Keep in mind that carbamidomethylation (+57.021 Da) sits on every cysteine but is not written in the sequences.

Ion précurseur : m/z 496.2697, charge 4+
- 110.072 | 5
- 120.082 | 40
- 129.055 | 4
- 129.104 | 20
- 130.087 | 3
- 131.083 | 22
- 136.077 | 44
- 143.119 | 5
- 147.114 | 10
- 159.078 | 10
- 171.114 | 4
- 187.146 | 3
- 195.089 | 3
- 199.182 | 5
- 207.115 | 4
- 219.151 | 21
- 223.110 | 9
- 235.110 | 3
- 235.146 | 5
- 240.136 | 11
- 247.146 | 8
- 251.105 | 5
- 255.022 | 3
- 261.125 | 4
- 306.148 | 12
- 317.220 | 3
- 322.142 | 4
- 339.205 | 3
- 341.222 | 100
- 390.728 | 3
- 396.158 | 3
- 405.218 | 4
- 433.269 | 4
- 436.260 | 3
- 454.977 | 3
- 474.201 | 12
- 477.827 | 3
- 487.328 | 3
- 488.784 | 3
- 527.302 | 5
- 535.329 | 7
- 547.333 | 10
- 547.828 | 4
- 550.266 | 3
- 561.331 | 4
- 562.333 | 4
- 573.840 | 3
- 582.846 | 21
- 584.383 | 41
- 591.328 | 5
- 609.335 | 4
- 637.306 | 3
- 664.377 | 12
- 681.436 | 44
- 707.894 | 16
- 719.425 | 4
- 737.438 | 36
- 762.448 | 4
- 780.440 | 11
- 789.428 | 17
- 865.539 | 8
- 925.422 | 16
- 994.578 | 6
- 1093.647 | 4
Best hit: SAFVYSYAVEKPLSVGHK
Estimated confidence: very strong
PTMs: none; Elemental formula: C93H140N22O26; Monoisotopic mass: 1981.0309 Da; Mass error: +9.5 ppm; Share of listed intensity explained: 56%; Bond coverage: 12 of 17; Protein's organism: Homo sapiens; Neutral mass: 1981.050 Da
Labelled peaks:
110.072 → immonium H
120.082 → immonium F
129.104 → y1-H2O
130.087 → y1-NH3
131.083 → a2
136.077 → immonium Y
143.119 → int(AV-CO)
147.114 → y1
159.078 → b2
171.114 → int(AV)
195.089 → int(GH)
207.115 → int(YA-CO)
219.151 → int(FV-CO)
223.110 → int(YS-CO)
235.110 → int(YA)
247.146 → int(FV)
251.105 → int(YS)
306.148 → b3
322.142 → int(SYA)
405.218 → b4
433.269 → y8++
488.784 → y9-H2O++
527.302 → y5
547.333 → y10++
550.266 → b5-H2O
573.840 → y11-H2O++
582.846 → y11++
591.328 → int(PLSVGH)
637.306 → b6-H2O
664.377 → y12++
707.894 → y13++
719.425 → y7-H2O
737.438 → y7
789.428 → y14++
865.539 → y8
994.578 → y9
1093.647 → y10

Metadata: Species sampled: Homo sapiens. Fragmentation method: HCD.